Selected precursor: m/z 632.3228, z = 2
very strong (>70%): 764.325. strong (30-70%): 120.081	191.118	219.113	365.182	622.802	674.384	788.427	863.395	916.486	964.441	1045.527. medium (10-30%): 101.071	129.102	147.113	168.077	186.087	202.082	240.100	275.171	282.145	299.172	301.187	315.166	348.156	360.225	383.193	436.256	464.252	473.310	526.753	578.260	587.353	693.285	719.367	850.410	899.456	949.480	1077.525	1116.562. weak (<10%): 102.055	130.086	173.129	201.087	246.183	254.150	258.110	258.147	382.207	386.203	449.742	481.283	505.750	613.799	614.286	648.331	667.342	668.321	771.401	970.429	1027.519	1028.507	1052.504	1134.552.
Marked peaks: 147.11 [y1 +K] | 648.33 [y7] | 719.37 [y8 +A] | 850.41 [y9 +M] | 949.48 [y10 +V] | 202.08 [b2 +SN] | 315.17 [b3 +I] | 129.10 [y1-H2O] | 130.09 [y1-NH3] | 1045.53 [y11-NH3] | 101.07 [Q immonium]
Hits:
1) SNIVMAGQTGTGK (confidence 90%)
Precursor error: +1.7 ppm; Backbone bonds with an ion: 6 of 12; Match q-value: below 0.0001; Protein: ATP-dependent Clp protease ATP-binding subunit ClpX (clpX, F0RD58); Protein positions: 109-121; Order not shown by the fragments: S1-N2, G7-G12

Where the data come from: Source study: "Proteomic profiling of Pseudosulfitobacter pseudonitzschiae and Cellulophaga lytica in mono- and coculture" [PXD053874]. Species listed for the study: Cellulophaga lytica and Pseudosulfitobacter pseudonitzschiae. Protein digestion was performed with trypsin. MS2 spectra: HCD, acquired on Orbitrap Exploris 480.